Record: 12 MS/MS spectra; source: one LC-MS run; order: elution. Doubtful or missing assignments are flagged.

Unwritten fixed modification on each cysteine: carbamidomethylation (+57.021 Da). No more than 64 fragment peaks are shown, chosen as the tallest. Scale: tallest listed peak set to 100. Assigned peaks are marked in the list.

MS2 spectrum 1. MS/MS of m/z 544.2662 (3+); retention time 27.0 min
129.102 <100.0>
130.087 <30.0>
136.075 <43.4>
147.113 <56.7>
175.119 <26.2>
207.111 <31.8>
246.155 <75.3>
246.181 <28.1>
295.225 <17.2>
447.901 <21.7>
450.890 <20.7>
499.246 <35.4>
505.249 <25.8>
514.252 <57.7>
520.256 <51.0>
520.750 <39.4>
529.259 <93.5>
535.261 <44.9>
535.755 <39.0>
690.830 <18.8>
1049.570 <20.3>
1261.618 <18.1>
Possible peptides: none found

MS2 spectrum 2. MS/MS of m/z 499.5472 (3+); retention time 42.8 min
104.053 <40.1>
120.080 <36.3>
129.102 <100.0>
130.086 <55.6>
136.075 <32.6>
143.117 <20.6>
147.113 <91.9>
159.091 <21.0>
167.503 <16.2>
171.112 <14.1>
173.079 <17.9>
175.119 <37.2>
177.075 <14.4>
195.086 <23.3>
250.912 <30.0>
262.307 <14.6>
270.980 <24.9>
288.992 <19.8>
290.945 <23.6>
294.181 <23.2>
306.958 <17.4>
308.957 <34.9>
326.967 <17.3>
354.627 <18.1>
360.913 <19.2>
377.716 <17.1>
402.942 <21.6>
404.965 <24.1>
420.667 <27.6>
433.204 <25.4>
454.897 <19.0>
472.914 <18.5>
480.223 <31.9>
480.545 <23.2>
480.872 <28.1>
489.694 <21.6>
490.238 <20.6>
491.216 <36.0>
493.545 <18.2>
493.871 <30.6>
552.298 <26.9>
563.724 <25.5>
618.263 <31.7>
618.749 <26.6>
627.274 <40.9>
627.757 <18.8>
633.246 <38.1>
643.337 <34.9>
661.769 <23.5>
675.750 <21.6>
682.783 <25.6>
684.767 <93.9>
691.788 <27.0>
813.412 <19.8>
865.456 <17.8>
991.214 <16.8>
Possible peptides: not identified

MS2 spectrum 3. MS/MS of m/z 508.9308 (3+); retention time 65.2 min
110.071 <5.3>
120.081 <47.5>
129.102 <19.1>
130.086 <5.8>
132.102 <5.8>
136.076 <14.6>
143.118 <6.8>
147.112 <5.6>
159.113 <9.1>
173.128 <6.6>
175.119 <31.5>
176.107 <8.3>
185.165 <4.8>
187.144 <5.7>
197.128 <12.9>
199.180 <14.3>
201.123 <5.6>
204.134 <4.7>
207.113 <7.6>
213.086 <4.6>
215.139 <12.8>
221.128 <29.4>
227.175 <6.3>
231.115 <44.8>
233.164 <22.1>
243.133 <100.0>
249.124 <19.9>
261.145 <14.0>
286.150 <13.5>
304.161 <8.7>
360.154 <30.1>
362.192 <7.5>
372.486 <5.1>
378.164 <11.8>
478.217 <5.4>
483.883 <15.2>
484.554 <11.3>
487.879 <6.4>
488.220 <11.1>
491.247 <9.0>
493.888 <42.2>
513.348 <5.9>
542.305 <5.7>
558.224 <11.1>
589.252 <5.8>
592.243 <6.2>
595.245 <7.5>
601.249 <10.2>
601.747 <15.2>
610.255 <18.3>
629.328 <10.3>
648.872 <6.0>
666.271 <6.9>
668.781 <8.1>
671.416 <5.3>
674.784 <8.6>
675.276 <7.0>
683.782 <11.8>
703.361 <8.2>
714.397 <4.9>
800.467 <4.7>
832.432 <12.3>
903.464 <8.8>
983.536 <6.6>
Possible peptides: no reliable match

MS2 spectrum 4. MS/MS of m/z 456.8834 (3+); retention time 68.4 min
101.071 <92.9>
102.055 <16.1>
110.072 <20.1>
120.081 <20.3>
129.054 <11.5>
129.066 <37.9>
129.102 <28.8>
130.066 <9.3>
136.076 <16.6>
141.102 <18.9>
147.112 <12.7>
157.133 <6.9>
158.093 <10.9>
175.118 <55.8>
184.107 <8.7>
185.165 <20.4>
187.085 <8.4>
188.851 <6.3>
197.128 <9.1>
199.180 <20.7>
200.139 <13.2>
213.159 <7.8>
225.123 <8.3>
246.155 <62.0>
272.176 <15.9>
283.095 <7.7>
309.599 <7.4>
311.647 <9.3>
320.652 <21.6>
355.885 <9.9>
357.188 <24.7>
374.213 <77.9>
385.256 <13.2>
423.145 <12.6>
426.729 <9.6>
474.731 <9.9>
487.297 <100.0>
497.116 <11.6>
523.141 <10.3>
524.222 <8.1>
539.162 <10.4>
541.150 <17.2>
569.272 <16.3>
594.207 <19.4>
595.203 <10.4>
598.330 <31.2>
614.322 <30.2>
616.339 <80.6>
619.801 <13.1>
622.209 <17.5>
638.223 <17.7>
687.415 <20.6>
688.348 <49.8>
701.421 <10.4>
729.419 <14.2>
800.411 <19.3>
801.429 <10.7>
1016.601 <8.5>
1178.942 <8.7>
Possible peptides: none found

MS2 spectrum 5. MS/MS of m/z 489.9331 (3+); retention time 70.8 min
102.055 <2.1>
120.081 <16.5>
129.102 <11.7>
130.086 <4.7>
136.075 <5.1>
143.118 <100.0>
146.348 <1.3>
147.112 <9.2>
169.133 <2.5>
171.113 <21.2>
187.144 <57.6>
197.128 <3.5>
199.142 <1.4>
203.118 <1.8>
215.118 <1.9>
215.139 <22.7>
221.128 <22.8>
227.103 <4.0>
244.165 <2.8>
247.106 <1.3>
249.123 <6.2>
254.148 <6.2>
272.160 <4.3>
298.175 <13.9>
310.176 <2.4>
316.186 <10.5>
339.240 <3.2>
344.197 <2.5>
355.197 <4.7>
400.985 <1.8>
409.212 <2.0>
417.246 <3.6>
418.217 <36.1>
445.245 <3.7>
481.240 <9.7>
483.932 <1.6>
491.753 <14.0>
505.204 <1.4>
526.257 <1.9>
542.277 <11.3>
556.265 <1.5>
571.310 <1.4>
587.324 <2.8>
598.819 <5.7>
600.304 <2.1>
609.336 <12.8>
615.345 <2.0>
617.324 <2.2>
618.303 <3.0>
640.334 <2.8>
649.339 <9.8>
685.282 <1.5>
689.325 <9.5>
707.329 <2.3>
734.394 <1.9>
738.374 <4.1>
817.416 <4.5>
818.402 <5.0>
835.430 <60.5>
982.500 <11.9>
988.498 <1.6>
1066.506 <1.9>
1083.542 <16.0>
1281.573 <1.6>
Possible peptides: unidentified

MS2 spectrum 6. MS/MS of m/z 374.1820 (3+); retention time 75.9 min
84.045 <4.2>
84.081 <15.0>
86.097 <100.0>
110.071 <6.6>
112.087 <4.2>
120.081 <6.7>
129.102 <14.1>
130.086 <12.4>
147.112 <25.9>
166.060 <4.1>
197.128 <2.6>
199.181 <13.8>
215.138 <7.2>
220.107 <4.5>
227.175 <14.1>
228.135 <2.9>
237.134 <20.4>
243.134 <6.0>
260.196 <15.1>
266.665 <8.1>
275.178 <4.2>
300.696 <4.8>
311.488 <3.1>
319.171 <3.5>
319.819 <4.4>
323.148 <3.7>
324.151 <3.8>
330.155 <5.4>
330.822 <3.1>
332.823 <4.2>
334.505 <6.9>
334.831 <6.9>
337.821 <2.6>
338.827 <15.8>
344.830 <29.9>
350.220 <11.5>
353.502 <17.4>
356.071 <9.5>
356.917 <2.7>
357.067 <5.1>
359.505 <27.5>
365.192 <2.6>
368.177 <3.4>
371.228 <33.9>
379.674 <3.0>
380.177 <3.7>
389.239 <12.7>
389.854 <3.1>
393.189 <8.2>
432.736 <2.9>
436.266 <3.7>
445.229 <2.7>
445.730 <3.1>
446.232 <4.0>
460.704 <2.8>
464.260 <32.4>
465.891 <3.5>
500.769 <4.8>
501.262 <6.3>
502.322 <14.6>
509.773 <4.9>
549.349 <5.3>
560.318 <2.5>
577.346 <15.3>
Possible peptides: no reliable match

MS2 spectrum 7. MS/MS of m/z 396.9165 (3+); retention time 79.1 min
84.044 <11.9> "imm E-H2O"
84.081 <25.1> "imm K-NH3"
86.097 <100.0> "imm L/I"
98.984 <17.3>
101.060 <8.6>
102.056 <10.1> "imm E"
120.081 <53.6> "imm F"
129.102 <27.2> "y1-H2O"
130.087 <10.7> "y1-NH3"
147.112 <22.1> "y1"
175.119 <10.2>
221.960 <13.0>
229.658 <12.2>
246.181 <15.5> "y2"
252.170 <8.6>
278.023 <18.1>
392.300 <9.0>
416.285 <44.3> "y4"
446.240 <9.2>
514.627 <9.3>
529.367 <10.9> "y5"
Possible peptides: {"LKAAFEIGLVK": "very likely"}
Monoisotopic mass: 1187.7278 Da
Bonds covered: 4 of 10
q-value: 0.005
Protein match: Aldehyde dehydrogenase (BATR1942_01265, A0ABM5LTM7)
Residues: 100-110

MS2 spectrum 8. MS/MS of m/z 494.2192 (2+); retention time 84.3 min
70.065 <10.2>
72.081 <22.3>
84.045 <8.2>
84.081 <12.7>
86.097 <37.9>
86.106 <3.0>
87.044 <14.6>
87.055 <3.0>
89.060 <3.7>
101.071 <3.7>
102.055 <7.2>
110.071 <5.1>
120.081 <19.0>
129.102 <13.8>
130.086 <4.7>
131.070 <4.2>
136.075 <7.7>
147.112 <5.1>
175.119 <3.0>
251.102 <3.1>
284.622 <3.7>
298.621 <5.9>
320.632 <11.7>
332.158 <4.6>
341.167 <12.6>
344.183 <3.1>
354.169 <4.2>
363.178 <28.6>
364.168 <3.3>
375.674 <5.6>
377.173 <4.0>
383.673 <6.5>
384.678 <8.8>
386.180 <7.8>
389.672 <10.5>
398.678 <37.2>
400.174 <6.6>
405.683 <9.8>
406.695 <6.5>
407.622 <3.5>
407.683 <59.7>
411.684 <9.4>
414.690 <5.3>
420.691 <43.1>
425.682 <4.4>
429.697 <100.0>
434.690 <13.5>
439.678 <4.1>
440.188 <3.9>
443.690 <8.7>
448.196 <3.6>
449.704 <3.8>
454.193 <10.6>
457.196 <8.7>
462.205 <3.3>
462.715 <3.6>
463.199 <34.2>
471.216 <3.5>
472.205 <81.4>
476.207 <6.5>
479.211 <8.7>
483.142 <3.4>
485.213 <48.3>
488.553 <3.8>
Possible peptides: none found

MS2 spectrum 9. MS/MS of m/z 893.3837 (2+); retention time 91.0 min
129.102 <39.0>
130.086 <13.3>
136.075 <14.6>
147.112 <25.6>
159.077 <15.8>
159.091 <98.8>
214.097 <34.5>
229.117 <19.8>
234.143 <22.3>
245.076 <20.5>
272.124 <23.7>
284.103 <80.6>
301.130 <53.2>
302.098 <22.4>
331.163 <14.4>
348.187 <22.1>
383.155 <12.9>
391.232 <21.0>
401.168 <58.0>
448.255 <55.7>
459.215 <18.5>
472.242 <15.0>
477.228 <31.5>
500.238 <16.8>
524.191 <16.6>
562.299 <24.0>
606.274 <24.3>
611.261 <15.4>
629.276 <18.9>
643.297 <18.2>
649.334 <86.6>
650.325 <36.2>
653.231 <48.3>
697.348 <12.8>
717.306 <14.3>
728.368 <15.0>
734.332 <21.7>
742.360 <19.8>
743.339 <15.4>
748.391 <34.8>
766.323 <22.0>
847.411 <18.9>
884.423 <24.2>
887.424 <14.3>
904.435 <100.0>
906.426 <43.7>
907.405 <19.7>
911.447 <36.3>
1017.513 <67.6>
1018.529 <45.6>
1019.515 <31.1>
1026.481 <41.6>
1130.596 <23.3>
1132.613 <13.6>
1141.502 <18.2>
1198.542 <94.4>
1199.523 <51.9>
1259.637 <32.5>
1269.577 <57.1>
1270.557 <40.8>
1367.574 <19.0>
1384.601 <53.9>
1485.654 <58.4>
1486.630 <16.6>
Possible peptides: unidentified

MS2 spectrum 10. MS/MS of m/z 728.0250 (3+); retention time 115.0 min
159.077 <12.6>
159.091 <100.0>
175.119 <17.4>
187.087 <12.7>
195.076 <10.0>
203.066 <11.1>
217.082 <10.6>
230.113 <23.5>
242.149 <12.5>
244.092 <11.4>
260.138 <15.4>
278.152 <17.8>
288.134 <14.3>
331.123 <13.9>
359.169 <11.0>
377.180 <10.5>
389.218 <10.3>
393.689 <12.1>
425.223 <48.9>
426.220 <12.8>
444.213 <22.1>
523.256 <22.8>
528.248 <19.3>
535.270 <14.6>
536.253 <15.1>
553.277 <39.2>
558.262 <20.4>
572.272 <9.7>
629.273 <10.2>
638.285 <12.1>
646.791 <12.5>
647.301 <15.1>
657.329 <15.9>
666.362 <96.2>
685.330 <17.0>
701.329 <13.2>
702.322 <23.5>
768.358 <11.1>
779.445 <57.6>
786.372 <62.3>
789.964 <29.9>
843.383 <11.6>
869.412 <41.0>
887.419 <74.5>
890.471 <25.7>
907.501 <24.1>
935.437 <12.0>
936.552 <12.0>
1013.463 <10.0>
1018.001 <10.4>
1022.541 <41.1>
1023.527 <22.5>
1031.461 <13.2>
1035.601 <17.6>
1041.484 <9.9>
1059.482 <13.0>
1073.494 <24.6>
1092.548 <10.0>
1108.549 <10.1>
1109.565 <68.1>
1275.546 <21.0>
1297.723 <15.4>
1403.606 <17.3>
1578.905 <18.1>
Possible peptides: no confident match

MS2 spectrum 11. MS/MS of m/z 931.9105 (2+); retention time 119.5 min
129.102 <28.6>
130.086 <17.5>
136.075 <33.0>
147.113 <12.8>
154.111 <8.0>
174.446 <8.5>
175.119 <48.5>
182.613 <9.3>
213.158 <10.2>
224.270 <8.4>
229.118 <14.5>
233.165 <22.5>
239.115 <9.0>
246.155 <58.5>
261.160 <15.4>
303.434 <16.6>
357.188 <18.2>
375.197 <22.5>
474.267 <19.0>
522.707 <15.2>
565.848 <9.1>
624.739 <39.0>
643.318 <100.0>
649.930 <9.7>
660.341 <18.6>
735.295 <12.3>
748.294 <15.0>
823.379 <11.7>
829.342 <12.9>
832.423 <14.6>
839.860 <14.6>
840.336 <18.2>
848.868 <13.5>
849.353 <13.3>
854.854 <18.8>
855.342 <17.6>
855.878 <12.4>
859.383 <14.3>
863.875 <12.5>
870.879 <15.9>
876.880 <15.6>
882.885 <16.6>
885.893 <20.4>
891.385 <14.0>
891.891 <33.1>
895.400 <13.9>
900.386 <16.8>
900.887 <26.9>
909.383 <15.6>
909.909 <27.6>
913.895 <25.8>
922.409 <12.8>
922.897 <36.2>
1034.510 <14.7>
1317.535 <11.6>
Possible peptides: unassigned

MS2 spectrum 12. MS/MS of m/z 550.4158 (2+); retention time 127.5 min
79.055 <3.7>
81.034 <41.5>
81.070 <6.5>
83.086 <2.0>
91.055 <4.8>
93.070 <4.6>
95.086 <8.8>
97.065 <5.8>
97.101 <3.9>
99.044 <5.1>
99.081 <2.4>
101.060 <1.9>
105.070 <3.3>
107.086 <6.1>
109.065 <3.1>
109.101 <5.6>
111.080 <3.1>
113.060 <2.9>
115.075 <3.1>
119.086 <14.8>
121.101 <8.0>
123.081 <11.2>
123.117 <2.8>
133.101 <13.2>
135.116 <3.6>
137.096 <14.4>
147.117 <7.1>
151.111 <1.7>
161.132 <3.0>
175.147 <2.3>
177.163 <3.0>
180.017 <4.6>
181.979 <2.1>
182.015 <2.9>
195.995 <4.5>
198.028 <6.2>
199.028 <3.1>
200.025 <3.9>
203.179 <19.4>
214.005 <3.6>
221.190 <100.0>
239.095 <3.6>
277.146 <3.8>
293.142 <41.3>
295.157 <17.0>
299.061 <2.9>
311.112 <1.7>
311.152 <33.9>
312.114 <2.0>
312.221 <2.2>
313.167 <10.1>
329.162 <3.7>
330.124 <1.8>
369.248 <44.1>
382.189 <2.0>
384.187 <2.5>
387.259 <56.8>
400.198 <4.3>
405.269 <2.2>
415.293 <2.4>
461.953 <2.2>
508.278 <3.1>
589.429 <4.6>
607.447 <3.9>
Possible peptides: no peptide assigned

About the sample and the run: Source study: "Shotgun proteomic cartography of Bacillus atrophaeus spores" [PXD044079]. The sample was taken from Bacillus atrophaeus ATCC 9372. Sample conditions: strain: ATCC 9372; material: spores; extract: SDS-PAGE single band, trypsin digest. Proteins were proteolysed with trypsin. The mass spectrometer was Q Exactive HF.